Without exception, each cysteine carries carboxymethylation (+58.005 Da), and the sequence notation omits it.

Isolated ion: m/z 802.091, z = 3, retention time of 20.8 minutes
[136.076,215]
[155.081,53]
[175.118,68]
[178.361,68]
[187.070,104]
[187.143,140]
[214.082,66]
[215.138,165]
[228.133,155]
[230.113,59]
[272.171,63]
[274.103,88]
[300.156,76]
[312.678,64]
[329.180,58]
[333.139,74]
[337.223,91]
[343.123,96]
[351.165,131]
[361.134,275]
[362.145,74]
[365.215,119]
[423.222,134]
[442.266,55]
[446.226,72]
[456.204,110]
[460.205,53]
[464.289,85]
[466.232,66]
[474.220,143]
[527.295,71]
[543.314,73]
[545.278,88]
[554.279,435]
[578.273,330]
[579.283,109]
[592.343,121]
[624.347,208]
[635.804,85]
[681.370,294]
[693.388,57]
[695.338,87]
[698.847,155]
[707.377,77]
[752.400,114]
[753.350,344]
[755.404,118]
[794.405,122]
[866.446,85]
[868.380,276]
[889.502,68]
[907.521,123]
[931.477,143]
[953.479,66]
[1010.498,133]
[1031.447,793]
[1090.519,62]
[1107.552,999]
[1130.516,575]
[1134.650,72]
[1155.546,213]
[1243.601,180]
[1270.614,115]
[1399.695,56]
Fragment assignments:
m/z 1107.552: y12
m/z 554.279: y12 2+
m/z 681.370: y7
m/z 136.076: immonium Y
m/z 624.347: y6
m/z 215.138: b2
m/z 228.133: VQ internal
m/z 931.477: y19 2+
m/z 187.143: a2
m/z 1010.498: y11
m/z 907.521: b9
m/z 592.343: PGPIVQ internal
m/z 365.215: PGPI internal
m/z 1270.614: y13
m/z 752.400: y8
m/z 545.278: y12-H2O 2+
m/z 866.446: y9
m/z 635.804: y13 2+
m/z 464.289: PGPIV internal
m/z 543.314: b5
m/z 1134.650: b11
m/z 527.295: y5
m/z 175.118: y1
m/z 889.502: b9-H2O
m/z 953.479: y10
m/z 312.678: y6 2+
m/z 272.171: y2
m/z 1090.519: y12-NH3
m/z 230.113: QT internal
m/z 329.180: VQT internal
m/z 442.266: b4
m/z 155.081: PG internal
Top candidate: TIVQTPGPIVQYPGSNAGPPSAPR, 0.99
Mods: none
Theoretical neutral mass: 2403.2547 Da
Bond coverage: 15 of 23
Source protein: Testis-expressed basic protein 1 (TSBP1, Q5SRN2)
Taxon: Homo sapiens
Neutral mass: 2403.251 Da
Stretches of unproven order: T1-I2, V3-Q4, P6-I9, V10-Q11, P20-A22

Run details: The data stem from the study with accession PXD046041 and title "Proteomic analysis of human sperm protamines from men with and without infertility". The biological source of the sample is Homo sapiens. Sample conditions: material: sperm; extract: acid-extracted protamines, gel bands of protamine 1 and 2. Digestion was done with trypsin. Recorded on Orbitrap Fusion Lumos.